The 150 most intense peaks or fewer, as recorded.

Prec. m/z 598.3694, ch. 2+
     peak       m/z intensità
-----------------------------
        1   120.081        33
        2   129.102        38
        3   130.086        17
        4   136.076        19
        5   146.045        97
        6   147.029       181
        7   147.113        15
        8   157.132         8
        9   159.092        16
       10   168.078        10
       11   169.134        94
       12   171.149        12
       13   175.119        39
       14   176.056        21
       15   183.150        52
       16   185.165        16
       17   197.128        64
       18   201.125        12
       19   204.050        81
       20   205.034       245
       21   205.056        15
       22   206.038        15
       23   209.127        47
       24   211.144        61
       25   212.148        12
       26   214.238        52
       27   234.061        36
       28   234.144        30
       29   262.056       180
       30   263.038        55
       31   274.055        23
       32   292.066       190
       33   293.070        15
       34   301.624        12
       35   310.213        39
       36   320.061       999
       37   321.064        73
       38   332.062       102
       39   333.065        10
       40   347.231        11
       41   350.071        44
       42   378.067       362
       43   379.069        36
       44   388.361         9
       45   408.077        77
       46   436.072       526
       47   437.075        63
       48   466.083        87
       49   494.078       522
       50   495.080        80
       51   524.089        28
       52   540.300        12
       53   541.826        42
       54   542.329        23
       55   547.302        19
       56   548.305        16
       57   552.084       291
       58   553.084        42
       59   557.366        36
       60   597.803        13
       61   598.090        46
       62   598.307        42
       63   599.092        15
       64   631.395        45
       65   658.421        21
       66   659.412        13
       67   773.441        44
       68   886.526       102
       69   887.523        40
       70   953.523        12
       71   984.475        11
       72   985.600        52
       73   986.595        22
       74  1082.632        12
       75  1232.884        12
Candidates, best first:
* LPVLDTPLLSK (fairly confident, 90%)
Chemical formula: C56H98N12O16
Stretches of unproven order: P7-L8
Fragment ions: y1-H2O = 129.10; y1-NH3 = 130.09; y1 = 147.11; a2 = 183.15; b2 = 211.14; b2 M+1 = 212.15; y2 = 234.14; b3 = 310.21; y3 = 347.23; y10 2+ = 541.83; y10 2+ M+1 = 542.33; y5 = 557.37; y6 = 658.42; y7 = 773.44; y8 = 886.53; y8 M+1 = 887.52; y9 = 985.60; y9 M+1 = 986.60; y10 = 1082.63

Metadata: The protease here was trypsin. MS instrument: Q Exactive HF | fragmentation: HCD.